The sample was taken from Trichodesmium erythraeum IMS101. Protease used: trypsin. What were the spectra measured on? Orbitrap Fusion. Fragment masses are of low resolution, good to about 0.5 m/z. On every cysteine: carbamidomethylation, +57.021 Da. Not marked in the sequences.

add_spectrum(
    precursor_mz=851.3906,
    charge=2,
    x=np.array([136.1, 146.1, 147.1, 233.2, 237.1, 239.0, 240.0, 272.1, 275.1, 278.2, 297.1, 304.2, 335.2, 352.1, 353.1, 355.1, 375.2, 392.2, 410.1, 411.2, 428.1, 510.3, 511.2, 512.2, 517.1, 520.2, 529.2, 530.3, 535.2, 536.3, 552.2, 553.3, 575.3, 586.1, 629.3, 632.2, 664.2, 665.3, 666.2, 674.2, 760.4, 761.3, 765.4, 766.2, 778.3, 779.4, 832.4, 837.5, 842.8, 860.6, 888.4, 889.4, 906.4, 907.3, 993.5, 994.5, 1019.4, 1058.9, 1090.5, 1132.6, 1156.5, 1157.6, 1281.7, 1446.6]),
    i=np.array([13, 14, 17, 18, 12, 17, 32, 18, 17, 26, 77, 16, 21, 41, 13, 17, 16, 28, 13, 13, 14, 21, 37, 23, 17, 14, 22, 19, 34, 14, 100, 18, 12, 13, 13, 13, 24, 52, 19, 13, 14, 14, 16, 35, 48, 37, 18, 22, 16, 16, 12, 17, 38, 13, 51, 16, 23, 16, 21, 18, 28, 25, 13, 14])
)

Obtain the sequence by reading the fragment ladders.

The precursor's neutral mass is 1700.767 Da, given m/z 851.3906 and charge 2+.

Stepping through the y ions from the C-terminus, beginning from water plus a proton (19.018):
y1 147.1: +128.1 = K/Q
y2 278.2: +131.1 = M
y3 392.2: +114.0 = N
y4 552.2: +160.0 = C(+57.02)
y5 665.3: +113.1 = L/I
y6 778.3: +113.0 = L/I
y7 906.4: +128.1 = K/Q
y8 993.5: +87.1 = S
y9 1156.5: +163.0 = Y
From the end of the y ladder to the whole peptide (MH+): 545.3 = a gap (residues unknown)

Partial sequence: <gap 545.3>YS(K/Q)LLCNM(K/Q). L stands for leucine or isoleucine, which have the same mass.

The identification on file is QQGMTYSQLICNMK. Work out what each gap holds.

Gap 545.3 -> QQGMT (545.227)
Calculated mass 1700.768 Da; observed 1700.767 Da.

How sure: 0.99
Fragment matches: 136.1 -> Y immonium, 147.1 -> y1, 239.0 -> b2-18, 240.0 -> b2-17, 278.2 -> y2, 297.1 -> b3-17, 375.2 -> y3-17, 392.2 -> y3, 428.1 -> b4-17, 529.2 -> b5-17, 535.2 -> y4-17, 536.3 -> y4-17+i, 552.2 -> y4, 553.3 -> y4+i, 629.3 -> y10^2, 665.3 -> y5, 666.2 -> y5+i, 760.4 -> y6-18, 778.3 -> y6, 888.4 -> y7-18, 889.4 -> y7-17, 906.4 -> y7, 993.5 -> y8, 994.5 -> y8+i, 1019.4 -> b9-18, 1132.6 -> b10-18, 1156.5 -> y9, 1157.6 -> y9+i